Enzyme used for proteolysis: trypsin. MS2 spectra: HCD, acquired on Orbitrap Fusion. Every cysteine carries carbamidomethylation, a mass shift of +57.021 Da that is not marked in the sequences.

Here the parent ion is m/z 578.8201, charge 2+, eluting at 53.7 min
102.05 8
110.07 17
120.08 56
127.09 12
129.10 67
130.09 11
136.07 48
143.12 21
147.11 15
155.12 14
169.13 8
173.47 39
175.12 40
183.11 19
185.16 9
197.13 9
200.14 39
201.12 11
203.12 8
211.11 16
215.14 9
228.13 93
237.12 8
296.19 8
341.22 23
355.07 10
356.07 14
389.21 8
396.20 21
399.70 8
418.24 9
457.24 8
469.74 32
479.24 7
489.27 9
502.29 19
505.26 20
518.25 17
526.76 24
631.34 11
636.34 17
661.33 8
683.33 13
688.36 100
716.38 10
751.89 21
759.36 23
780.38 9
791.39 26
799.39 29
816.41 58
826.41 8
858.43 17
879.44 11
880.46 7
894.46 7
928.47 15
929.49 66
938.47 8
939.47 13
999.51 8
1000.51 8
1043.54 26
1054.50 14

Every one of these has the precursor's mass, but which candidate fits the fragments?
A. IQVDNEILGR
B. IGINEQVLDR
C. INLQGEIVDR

Which one? C, INLQGEIVDR. b and y ion matches: 4 for A, 3 for B and 10 for C.

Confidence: firm
Peak labels:
175.12	y1
389.21	y3
502.29	y4
631.34	y5
688.36	y6
816.41	y7
929.49	y8
1043.54	y9
228.13	b2
341.22	b3
799.39	y7-17
399.70	y7-18^2+
211.11	b2-17
200.14	a2
102.05	imm E